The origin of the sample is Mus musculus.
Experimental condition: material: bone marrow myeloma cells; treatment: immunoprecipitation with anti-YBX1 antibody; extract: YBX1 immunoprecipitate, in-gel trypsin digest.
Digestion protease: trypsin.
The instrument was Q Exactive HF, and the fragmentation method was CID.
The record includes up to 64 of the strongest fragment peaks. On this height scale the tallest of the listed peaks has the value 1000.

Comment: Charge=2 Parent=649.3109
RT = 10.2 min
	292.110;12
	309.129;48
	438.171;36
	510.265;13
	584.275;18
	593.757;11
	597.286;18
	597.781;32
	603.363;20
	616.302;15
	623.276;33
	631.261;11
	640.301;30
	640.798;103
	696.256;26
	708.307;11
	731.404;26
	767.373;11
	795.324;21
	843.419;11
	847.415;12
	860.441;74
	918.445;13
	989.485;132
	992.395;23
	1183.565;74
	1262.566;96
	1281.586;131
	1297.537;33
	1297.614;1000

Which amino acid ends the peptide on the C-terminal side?
Arginine, symbol R.

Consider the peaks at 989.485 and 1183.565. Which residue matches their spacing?
Taking the difference yields 194.080, in agreement with histidine (H) with carbamidomethylation, residue mass 194.080.

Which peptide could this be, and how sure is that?
NH(+57.02)EEEVNTLR (0.85)

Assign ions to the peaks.
309.129 b2; 438.171 b3; 640.301 precursor-H2O 2+; 640.798 precursor-NH3 2+; 696.256 b5; 731.404 y6; 795.324 b6; 843.419 y7-NH3; 860.441 y7; 989.485 y8; 992.395 b8-H2O; 1183.565 y9; 1297.614 precursor

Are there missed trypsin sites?
None were missed.